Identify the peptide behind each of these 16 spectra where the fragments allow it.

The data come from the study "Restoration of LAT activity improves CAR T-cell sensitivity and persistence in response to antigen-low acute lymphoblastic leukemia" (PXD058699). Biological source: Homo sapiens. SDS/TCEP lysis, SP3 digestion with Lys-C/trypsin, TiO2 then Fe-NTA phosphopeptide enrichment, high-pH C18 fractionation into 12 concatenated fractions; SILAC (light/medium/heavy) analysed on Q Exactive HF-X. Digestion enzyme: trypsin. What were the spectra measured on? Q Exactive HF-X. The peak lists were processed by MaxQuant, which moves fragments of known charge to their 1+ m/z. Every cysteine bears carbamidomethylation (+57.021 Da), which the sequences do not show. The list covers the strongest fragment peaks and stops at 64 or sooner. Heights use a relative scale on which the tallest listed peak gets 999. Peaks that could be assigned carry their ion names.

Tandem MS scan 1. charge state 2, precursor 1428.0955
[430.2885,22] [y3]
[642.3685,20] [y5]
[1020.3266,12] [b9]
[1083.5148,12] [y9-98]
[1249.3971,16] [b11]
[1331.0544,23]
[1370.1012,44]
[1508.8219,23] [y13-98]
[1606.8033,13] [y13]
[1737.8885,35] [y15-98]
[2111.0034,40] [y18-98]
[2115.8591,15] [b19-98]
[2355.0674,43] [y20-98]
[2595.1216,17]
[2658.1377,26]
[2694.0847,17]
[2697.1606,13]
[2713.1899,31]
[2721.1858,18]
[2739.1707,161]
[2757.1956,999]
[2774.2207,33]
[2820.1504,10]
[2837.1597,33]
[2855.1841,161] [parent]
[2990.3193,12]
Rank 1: TGEDEDEEDNDALLKENES[Phospho]PDVRR 90%
Share of listed intensity explained: 22% | From protein: THO complex subunit 1 (THOC1, Q96FV9)

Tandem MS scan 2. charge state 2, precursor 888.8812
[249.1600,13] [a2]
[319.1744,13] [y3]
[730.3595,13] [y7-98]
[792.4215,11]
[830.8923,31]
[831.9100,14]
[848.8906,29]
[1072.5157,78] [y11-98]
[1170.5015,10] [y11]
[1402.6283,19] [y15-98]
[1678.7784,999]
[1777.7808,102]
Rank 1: YLSGADAGVDRGS[Phospho]ESGR 70%; or YLSGADAGVDRGSES[Phospho]GR 15%
Localization is not certain.
From protein: BUD13 homolog (BUD13, Q9BRD0)

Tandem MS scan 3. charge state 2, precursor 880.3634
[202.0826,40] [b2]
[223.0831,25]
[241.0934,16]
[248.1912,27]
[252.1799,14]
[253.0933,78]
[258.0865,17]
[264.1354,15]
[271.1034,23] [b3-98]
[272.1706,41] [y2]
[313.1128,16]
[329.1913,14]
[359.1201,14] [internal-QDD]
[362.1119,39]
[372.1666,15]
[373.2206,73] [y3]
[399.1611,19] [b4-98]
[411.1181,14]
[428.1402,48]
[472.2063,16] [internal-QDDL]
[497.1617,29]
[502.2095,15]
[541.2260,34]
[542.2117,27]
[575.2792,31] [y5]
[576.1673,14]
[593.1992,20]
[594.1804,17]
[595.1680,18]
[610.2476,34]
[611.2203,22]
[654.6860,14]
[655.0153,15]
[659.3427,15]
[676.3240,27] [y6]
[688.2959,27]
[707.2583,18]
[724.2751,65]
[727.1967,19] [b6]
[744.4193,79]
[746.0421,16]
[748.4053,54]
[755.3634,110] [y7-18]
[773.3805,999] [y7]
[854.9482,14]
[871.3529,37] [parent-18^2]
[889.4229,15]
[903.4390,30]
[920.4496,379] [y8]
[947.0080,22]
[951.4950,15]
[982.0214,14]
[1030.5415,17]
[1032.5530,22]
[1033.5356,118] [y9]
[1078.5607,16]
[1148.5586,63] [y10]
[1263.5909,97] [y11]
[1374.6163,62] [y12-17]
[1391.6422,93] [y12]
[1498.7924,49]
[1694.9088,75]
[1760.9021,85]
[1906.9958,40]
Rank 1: NSS[Phospho]QDDLFPTSDTPR 95%
Share of listed intensity explained: 64% | From protein: RNA polymerase II-associated protein 3 (RPAP3, Q9H6T3)

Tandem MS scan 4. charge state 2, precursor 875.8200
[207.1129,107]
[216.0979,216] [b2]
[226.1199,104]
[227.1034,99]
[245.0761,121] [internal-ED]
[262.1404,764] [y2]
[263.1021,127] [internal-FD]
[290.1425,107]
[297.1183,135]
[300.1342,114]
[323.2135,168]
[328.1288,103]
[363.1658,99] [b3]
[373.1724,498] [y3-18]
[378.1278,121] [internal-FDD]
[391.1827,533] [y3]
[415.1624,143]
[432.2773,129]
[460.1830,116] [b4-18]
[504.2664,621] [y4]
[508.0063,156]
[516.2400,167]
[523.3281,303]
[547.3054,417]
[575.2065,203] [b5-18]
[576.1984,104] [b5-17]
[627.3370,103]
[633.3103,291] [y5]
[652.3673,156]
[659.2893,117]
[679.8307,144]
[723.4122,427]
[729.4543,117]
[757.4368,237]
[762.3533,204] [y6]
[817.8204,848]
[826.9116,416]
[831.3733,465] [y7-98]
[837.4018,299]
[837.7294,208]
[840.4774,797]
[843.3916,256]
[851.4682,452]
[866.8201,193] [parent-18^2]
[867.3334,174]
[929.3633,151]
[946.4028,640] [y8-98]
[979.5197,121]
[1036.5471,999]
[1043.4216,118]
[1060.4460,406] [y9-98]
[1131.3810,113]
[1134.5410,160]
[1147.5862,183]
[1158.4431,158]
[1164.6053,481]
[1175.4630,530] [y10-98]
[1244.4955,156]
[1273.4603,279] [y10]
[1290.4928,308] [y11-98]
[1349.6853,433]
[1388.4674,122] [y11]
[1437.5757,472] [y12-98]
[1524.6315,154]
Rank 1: QSFDDNDS[Phospho]EELEDK 99%
Share of listed intensity explained: 42% | From protein: Eukaryotic translation initiation factor 5B (EIF5B, O60841)

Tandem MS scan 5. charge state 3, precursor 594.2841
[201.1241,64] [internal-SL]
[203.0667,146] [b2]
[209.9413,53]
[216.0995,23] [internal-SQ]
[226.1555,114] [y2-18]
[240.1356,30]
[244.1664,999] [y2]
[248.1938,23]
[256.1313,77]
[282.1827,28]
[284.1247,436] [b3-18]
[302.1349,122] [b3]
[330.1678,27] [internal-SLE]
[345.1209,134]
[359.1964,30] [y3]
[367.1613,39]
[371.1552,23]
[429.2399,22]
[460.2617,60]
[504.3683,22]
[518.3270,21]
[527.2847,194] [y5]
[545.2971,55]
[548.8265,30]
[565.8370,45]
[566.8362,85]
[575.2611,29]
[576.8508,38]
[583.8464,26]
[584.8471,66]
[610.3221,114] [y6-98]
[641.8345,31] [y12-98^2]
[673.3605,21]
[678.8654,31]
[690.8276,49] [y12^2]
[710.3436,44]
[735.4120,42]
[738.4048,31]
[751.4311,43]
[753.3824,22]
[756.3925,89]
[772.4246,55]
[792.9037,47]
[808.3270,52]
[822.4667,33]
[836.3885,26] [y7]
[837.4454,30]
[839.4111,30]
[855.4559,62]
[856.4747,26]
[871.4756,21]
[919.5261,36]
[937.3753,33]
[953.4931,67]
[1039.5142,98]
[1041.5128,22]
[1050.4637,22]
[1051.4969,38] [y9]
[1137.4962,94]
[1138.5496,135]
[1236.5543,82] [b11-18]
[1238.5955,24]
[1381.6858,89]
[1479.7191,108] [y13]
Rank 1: DSVVSLESQKT[Phospho]PADPK 95%
Share of listed intensity explained: 54% | From protein: Serum response factor-binding protein 1 (SRFBP1, Q8NEF9)

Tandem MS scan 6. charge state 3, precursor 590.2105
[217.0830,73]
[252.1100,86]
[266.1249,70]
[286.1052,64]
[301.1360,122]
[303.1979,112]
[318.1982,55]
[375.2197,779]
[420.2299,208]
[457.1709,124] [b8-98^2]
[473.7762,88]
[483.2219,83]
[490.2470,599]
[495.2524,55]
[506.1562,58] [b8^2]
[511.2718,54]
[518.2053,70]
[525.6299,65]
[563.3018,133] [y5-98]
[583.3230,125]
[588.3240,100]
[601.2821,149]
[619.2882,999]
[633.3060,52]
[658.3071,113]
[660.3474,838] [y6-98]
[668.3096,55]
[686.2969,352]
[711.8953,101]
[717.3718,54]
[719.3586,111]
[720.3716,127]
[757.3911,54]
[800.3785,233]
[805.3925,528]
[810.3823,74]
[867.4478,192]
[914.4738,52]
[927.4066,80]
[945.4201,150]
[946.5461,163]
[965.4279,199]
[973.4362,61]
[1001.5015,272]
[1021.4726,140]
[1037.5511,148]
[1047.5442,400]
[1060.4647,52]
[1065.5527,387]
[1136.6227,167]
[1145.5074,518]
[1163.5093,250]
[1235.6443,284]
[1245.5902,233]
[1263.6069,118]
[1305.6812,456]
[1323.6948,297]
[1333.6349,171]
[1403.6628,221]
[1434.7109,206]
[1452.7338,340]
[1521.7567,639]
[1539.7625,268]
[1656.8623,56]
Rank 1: YHGHSM[Oxidation]S[Phospho]DPGVS[Phospho]YR 40%; or YHGHS[Phospho]M[Oxidation]SDPGVS[Phospho]YR 15%
Localization is not certain.

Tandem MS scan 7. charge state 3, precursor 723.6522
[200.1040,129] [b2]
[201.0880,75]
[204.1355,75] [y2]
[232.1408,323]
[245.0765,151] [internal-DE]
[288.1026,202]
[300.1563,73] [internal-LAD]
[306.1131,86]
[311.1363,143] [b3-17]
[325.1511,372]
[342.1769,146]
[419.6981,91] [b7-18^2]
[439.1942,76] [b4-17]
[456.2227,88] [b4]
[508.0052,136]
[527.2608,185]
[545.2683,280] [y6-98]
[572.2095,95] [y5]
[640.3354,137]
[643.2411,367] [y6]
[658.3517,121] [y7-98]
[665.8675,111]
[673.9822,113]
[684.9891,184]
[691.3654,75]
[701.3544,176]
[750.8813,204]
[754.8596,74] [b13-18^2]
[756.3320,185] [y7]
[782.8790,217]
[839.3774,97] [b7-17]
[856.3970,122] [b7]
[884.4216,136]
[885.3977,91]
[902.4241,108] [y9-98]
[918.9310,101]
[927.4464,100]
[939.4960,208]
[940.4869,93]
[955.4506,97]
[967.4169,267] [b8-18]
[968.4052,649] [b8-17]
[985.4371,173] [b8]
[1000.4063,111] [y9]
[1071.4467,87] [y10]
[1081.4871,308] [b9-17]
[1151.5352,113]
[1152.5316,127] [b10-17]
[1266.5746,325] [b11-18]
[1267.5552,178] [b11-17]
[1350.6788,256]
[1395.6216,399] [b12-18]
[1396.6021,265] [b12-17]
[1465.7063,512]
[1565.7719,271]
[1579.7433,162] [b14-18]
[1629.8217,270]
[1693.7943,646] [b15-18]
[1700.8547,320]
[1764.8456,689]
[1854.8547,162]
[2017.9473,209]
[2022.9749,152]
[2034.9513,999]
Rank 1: QAQQERDELADEIANSS[Phospho]GK 50%; or QAQQERDELADEIANS[Phospho]SGK 45%
Localization is not certain.
From protein: Myosin-9 (MYH9, P35579)

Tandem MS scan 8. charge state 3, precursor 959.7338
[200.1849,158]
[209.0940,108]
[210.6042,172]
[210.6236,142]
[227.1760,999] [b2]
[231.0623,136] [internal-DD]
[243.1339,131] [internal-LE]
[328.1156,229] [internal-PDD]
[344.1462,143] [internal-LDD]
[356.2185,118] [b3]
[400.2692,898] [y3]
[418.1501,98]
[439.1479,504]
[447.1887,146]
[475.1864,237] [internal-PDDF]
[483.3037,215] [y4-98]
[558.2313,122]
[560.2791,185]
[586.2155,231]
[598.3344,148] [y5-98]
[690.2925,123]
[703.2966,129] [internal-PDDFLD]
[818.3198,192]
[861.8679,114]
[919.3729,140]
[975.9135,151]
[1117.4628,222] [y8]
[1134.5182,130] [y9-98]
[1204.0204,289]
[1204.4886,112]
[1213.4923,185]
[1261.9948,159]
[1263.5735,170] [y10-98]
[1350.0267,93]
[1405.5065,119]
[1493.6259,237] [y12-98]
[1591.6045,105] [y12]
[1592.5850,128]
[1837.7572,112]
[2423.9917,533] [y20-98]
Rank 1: ILEPDDFLDDLDDEDYEEDT[Phospho]PKR 90%
Share of listed intensity explained: 56% | From protein: Zinc finger protein ubi-d4 (DPF2, Q92785)

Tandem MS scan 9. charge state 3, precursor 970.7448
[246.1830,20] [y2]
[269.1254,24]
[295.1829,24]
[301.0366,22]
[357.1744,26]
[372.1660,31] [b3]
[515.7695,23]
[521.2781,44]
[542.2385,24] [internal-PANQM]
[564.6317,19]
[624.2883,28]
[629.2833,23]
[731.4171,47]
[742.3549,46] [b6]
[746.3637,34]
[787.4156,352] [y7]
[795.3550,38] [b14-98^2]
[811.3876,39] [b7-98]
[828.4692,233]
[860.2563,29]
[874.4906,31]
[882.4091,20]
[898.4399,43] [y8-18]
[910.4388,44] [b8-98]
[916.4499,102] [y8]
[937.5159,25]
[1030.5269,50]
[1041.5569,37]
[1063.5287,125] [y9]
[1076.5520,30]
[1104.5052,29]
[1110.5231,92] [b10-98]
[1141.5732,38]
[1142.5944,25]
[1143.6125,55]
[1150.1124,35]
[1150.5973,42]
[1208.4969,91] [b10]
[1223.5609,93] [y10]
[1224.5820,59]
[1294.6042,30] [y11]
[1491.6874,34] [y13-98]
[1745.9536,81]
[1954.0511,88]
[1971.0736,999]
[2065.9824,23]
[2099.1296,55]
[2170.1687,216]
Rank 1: AYHEQLS[Phospho]VAEIT[Phospho]NACFEPANQMVK 99%
Share of listed intensity explained: 32%

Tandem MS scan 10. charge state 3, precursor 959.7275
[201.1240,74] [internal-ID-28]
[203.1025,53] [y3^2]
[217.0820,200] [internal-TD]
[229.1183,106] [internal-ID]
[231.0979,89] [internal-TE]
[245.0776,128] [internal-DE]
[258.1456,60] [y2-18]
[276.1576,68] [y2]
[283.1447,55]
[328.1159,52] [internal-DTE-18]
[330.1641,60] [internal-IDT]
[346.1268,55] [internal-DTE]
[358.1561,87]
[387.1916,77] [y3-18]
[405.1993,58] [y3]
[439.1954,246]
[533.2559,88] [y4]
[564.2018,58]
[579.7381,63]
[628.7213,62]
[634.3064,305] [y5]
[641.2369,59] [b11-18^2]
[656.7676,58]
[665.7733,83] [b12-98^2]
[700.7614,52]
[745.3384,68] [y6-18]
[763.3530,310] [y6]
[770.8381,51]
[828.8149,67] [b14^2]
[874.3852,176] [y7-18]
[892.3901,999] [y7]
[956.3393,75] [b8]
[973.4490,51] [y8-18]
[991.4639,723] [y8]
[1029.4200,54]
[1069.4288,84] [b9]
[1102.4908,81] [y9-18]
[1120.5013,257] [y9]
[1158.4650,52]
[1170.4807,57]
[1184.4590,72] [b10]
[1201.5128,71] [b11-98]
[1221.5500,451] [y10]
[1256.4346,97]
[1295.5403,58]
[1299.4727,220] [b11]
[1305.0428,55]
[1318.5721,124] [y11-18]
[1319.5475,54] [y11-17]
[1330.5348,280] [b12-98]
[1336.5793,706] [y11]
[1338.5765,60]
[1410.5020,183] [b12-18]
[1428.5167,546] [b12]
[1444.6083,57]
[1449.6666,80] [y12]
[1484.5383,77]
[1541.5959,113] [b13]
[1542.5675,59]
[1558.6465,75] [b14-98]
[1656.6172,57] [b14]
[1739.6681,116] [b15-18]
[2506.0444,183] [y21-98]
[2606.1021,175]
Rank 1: TATDS[Phospho]DERIDDEIDTEVEETQEEK 50%; or TAT[Phospho]DSDERIDDEIDTEVEETQEEK 35%; or T[Phospho]ATDSDERIDDEIDTEVEETQEEK 10%
Localization is not certain.
From protein: Zinc finger CCCH domain-containing protein 8 (ZC3H8, Q8N5P1)

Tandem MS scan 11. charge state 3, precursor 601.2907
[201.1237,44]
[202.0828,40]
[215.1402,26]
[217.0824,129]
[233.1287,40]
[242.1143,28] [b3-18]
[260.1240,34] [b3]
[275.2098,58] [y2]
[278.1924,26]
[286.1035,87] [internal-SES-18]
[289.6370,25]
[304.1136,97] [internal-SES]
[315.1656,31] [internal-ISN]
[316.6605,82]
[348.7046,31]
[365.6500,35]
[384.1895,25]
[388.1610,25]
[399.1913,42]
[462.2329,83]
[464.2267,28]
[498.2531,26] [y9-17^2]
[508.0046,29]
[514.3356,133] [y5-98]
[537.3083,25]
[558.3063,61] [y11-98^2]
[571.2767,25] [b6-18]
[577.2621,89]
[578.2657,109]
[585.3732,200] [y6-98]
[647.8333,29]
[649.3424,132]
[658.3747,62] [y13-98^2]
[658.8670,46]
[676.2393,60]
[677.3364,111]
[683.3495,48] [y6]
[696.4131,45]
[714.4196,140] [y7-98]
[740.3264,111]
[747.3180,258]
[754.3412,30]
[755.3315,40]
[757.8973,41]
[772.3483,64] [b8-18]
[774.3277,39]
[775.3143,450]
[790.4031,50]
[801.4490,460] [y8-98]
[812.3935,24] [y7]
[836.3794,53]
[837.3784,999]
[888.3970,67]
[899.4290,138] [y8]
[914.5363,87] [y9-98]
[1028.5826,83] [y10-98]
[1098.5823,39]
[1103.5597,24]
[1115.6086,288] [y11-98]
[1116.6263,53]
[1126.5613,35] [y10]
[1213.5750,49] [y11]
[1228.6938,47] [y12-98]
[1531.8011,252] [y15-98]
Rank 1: TASESISNLSEAGS[Phospho]IKK 99%
Share of listed intensity explained: 41% | From protein: CAP-Gly domain-containing linker protein 1 (CLIP1, P30622)

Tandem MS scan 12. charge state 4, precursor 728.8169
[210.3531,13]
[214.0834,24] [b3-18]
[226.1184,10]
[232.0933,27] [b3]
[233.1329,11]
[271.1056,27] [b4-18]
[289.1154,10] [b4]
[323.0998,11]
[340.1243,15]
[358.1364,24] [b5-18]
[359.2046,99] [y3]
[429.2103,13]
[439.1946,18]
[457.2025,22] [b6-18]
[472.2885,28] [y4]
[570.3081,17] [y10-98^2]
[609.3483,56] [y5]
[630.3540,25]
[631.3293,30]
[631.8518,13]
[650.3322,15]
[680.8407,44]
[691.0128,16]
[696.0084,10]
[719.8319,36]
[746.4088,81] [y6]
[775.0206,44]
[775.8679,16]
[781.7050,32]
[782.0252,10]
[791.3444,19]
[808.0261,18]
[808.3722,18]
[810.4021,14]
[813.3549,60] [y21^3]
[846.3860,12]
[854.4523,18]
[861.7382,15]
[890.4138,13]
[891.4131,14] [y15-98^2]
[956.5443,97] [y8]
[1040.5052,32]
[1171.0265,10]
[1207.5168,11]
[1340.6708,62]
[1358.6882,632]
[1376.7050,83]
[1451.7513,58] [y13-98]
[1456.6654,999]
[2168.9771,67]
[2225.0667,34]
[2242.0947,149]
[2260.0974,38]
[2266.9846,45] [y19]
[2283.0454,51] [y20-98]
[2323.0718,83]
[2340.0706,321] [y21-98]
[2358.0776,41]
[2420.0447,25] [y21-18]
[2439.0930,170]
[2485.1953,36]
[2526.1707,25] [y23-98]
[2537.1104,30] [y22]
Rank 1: SGSGSVGNGSSRYS[Phospho]PSQNS[Phospho]PIHHIPSR 85%
Share of listed intensity explained: 28% | From protein: Bcl-2-associated transcription factor 1 (BCLAF1, Q9NYF8)

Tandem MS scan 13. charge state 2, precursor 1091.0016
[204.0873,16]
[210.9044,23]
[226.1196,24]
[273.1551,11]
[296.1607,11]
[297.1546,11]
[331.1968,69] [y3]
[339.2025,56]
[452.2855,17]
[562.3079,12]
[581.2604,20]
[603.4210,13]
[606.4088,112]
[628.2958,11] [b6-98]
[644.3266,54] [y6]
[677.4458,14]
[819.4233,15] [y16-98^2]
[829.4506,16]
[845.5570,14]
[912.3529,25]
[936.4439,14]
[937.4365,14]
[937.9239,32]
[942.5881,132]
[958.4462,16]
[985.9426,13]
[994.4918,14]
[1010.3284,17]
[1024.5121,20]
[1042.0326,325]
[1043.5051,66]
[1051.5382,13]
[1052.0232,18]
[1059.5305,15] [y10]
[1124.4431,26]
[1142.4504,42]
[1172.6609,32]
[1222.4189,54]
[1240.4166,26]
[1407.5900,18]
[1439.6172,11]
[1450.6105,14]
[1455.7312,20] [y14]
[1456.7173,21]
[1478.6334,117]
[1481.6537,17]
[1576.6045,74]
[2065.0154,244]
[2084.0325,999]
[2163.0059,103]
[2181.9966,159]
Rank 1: ESTQLS[Phospho]PADLTEGKPTDPSK 90%
Share of listed intensity explained: 6% | From protein: RNA cytosine C(5)-methyltransferase NSUN2 (NSUN2, Q08J23)

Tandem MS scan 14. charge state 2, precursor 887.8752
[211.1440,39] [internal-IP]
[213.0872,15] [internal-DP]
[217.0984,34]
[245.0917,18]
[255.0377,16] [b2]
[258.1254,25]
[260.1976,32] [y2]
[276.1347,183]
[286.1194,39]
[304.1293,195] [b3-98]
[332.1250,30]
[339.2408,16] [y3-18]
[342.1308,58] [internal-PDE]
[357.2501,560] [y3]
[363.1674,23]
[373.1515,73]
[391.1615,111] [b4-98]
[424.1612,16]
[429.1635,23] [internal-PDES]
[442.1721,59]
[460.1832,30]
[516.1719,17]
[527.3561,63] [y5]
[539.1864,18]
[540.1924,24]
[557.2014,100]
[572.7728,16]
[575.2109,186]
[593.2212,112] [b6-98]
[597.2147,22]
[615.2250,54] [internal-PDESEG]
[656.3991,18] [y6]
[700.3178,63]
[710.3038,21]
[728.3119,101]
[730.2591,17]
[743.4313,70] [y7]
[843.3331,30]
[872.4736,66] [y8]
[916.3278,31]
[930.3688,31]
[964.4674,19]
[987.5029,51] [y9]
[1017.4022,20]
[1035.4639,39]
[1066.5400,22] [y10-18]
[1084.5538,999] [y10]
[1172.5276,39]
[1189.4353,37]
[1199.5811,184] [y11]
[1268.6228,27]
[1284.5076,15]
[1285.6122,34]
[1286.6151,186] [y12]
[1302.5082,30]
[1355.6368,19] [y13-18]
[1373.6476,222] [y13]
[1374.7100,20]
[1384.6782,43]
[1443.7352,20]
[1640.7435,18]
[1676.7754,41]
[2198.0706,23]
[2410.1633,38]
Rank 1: SS[Phospho]FSSDPDESEGIPLK 55%; or S[Phospho]SFSSDPDESEGIPLK 45%
Localization is not certain.
From protein: Isoform Short of Proliferation marker protein Ki-67 (MKI67, P46013-2)

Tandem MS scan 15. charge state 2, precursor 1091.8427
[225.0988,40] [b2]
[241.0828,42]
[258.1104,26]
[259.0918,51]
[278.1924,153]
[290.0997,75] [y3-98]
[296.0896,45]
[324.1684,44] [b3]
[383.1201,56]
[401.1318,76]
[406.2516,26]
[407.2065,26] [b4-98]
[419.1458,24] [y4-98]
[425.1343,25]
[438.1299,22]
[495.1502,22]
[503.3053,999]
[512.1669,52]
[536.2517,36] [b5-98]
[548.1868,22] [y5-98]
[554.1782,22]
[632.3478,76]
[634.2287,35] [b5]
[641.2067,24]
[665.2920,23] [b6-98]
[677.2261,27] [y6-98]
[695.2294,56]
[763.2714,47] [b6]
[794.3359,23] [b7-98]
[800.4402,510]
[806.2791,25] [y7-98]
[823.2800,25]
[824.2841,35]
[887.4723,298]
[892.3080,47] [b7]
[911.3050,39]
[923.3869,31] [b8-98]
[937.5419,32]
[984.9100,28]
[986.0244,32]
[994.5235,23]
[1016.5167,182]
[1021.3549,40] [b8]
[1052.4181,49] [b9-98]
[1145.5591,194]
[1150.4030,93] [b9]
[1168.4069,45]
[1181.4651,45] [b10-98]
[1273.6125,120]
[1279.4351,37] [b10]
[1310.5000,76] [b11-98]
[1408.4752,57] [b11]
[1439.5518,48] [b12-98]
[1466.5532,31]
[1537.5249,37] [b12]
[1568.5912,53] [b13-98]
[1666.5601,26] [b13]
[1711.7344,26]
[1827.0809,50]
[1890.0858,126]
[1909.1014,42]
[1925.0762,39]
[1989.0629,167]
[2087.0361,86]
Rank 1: SHVT[Phospho]EEEEEEEEEES[Phospho]DS 98%
Share of listed intensity explained: 22% | From protein: snRNA-activating protein complex subunit 5 (SNAPC5, O75971)

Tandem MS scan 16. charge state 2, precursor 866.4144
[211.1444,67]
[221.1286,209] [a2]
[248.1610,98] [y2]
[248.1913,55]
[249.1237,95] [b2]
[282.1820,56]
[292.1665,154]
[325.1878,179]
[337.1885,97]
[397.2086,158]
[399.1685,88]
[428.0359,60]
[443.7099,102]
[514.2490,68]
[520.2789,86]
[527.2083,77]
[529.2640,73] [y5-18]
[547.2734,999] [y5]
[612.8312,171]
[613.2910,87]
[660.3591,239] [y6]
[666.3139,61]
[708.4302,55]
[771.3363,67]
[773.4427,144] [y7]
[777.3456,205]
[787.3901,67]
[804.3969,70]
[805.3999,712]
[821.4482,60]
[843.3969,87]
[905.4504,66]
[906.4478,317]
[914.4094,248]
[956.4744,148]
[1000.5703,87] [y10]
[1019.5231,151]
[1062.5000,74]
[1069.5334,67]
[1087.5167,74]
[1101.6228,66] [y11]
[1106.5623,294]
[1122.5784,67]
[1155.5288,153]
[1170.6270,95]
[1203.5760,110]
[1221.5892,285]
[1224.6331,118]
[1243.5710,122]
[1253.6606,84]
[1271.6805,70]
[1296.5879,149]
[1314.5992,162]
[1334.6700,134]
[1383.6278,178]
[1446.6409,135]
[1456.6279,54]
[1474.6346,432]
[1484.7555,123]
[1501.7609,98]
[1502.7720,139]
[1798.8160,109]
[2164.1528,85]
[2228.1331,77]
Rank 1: TFNTS[Phospho]TGGLLLPSDTK 70%; or TFNT[Phospho]STGGLLLPSDTK 25%
Localization is not certain.
From protein: X-ray repair cross-complementing protein 6 (XRCC6, P12956)